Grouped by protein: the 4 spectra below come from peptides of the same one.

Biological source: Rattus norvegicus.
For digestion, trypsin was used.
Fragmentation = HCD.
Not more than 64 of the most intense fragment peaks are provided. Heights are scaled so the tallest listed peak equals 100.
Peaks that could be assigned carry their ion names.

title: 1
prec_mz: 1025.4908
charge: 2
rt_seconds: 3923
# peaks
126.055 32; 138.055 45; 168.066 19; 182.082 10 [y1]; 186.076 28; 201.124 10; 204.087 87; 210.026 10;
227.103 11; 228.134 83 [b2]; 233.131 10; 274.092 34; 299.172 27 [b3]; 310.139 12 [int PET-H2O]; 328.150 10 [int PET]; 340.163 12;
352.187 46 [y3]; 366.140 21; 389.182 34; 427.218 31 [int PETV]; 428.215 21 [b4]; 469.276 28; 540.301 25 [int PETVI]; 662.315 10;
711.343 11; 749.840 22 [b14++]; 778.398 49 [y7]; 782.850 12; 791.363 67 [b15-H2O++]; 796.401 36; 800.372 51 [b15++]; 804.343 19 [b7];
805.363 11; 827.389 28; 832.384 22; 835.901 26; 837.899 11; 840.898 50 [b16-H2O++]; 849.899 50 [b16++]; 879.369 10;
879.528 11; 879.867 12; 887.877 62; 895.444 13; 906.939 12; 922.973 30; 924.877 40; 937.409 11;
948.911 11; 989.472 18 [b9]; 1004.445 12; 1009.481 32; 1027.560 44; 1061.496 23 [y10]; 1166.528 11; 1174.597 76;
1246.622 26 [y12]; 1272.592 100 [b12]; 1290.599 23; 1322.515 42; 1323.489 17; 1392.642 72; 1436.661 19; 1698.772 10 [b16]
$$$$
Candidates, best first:
1. VQAENDFGKGPEPETVIGY (prob. 0.99)

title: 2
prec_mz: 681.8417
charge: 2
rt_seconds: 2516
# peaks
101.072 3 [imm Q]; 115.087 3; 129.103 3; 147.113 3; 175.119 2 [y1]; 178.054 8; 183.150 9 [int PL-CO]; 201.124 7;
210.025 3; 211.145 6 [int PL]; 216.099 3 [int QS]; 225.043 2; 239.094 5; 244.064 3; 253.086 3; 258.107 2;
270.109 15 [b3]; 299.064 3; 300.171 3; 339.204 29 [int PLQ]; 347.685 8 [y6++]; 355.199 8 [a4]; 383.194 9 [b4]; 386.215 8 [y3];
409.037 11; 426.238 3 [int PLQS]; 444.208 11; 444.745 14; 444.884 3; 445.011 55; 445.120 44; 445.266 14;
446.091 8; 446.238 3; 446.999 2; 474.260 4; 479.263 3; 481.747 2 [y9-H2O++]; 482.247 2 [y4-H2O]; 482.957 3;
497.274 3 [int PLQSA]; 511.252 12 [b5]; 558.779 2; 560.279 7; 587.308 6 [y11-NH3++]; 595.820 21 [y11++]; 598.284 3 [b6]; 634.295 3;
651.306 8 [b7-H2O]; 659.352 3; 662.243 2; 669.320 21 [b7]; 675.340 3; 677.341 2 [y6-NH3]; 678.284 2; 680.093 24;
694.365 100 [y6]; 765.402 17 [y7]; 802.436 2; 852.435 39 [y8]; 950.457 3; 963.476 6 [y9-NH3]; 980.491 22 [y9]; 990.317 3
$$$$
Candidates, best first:
1. GDPLQSAPPNPNR (prob. 0.99)

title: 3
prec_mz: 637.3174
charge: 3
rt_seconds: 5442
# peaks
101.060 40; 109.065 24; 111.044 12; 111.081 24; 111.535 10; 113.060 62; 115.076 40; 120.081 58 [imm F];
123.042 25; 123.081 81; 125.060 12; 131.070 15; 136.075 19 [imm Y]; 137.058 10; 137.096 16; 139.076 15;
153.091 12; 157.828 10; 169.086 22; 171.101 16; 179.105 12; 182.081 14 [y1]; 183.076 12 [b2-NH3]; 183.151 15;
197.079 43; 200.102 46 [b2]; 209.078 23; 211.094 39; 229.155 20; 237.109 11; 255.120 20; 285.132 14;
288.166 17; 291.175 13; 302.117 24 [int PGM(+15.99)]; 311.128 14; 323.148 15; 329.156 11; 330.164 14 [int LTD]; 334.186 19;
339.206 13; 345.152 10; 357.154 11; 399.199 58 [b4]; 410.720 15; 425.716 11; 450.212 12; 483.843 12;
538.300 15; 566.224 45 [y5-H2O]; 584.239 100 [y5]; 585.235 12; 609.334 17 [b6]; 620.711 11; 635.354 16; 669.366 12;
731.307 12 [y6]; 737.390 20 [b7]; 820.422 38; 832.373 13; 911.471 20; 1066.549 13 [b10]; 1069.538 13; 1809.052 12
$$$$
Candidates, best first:
1. AQAQPIQLTDLFPGM(+15.99)TY (prob. 0.95)

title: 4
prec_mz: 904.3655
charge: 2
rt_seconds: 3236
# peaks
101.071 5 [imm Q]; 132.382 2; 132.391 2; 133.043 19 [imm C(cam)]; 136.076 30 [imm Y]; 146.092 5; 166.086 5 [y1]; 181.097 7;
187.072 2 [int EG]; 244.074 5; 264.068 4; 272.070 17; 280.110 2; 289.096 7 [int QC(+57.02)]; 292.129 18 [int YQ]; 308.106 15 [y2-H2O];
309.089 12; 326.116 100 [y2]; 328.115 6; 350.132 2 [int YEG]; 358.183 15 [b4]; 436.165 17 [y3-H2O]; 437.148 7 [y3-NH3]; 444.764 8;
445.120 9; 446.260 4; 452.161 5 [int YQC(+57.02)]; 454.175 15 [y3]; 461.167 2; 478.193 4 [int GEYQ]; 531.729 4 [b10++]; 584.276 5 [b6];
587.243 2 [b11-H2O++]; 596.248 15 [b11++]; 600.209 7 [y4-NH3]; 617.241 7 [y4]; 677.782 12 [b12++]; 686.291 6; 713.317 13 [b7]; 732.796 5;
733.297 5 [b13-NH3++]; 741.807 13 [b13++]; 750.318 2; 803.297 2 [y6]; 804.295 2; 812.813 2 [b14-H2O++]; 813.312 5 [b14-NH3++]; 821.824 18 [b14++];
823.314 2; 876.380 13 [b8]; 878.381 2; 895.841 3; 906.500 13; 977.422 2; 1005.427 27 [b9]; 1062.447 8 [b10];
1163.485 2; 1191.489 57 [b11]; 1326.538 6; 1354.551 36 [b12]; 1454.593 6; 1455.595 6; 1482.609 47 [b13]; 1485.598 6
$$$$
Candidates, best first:
1. SGGRPEEYEGEYQC(+57.02)F (prob. 0.99)

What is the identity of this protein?
Neurofascin (Nfasc, P97685).

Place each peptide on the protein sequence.
SGGRPEEYEGEYQCF (105-119), GDPLQSAPPNPNR (374-386), VQAENDFGKGPEPETVIGY (801-819), AQAQPIQLTDLFPGMTY (1057-1073).

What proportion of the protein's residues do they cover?
Covered: 64 of 1240 residues = 5%.